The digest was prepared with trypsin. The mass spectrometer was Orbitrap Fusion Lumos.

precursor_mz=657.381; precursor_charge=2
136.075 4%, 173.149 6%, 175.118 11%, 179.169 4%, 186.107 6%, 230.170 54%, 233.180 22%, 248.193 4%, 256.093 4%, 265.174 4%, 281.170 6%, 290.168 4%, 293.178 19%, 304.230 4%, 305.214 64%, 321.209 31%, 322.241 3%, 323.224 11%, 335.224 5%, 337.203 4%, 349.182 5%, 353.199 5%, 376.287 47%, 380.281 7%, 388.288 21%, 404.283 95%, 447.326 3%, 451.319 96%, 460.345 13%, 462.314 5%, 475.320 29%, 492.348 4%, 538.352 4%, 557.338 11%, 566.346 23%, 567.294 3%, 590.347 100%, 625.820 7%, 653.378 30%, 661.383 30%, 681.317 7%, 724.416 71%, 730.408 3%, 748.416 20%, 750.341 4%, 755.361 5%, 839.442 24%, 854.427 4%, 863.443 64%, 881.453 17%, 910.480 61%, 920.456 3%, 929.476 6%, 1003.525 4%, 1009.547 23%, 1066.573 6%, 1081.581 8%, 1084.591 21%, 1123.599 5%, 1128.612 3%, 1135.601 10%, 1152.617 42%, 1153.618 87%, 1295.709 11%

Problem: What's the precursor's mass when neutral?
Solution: 1312.747 Da. Working: subtract the proton mass 1.00728 from the m/z, then multiply by 2.

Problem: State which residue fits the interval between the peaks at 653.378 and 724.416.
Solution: Gap 71.038: alanine (A), residue mass 71.037.

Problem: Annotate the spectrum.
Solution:
* 451.32 = y(1)+
* 566.35 = y(2)+
* 653.38 = y(3)+
* 724.42 = y(4)+
* 839.44 = y(5)+
* 910.48 = y(6)+
* 404.28 = b(1)+
* 475.32 = b(2)+
* 590.35 = b(3)+
* 661.38 = b(4)+
* 748.42 = b(5)+
* 863.44 = b(6)+
* 730.41 = b(5)-H2O+
* 376.29 = a(1)+
* 447.33 = a(2)+
* 305.21 = intact tag

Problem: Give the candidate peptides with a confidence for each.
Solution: [+304.2071]-VADASDK[+304.2071]
P(correct): 0.99

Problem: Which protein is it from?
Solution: Laminin subunit gamma-2 (Lamc2, Q61092), residues 982 to 988.